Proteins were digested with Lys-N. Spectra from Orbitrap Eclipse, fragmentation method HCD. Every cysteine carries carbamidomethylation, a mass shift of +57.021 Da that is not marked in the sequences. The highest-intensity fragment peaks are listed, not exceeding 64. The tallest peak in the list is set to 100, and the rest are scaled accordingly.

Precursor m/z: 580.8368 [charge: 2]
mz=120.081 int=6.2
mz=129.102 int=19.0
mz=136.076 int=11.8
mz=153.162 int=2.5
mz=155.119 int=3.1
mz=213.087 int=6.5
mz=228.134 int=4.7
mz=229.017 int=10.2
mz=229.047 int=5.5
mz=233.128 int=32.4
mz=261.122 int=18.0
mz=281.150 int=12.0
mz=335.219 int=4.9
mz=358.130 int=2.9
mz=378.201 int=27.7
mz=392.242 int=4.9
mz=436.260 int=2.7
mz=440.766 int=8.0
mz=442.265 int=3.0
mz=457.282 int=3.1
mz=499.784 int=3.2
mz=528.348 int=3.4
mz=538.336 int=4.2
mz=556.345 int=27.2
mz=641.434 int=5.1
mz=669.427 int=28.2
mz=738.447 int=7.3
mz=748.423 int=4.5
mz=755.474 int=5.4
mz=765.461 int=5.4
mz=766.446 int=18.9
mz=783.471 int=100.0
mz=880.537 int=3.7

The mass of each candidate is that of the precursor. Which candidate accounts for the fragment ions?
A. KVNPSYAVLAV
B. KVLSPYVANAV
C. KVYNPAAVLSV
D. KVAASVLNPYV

The peptide is KVAASVLNPYV (D). Matched b and y ion counts: 0 for A, 0 for B, 0 for C and 10 for D.

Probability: 0.99
Ions assigned: y_2 281.150; y_3 378.201; b_5 457.282; b_6 556.345; b_7 669.427; b_7++ 335.219; b_8 783.471; b_8++ 392.242; b_9 880.537; b_9++ 440.766; b_6-H2O 538.336; b_8-H2O 765.461; b_8-NH3 766.446; a_6 528.348; a_7 641.434; a_8 755.474; internal-LN 228.134; internal-PY-CO 233.128; internal-PY 261.122; imm(Y) 136.076